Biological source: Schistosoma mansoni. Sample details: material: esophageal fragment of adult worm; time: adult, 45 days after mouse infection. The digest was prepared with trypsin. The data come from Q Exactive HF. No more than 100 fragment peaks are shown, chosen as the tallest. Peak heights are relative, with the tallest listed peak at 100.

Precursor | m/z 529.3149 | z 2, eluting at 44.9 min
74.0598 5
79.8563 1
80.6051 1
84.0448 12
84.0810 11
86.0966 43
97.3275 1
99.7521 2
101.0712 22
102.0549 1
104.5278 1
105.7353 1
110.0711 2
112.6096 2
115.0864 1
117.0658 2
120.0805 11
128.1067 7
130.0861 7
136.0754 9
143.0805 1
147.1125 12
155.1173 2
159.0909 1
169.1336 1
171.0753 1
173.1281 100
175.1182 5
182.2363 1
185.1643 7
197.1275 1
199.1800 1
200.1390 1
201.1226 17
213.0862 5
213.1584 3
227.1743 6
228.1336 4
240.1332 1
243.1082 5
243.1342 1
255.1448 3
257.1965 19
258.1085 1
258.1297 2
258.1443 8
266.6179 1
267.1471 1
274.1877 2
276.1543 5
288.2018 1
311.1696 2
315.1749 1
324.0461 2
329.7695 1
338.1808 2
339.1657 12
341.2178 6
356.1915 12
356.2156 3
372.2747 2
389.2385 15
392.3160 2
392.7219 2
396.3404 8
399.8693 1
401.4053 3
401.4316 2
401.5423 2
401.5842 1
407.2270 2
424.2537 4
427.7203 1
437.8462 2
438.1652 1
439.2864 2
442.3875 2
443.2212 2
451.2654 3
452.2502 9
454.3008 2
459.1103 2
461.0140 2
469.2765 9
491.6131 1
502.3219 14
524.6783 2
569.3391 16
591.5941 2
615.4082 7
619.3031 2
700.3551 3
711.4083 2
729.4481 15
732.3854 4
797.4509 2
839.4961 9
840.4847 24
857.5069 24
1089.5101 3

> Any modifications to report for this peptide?
No, nothing to report.

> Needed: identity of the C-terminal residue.
That is lysine (K).

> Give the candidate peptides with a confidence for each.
{"TVQNLLLEK": "very high"}

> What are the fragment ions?
74.0598 a(1), 84.0448 E-18 immonium, 84.0810 K-17 immonium, 86.0966 L/I immonium, 101.0712 Q immonium, 102.0549 E immonium, 130.0861 y(1)-17, 147.1125 y(1), 173.1281 a(2), 199.1800 internal LL-28, 200.1390 internal VQ-28, 201.1226 b(2), 227.1743 internal LL, 228.1336 internal VQ, 243.1082 internal QN, 243.1342 internal LE, 258.1443 y(2)-18, 276.1543 y(2), 311.1696 b(3)-18, 341.2178 internal NLL, 356.1915 internal QNL, 356.2156 internal LLE, 389.2385 y(3), 443.2212 b(4), 454.3008 internal NLLL, 469.2765 internal QNLL, 502.3219 y(4), 615.4082 y(5), 729.4481 y(6), 839.4961 y(7)-18, 840.4847 y(7)-17, 857.5069 y(7)

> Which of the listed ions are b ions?
b2 and b4.

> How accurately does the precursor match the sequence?
Error in ppm: -2.5 (calculated m/z 529.3162).

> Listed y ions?
y1, y2, y3, y4, y5, y6 and y7.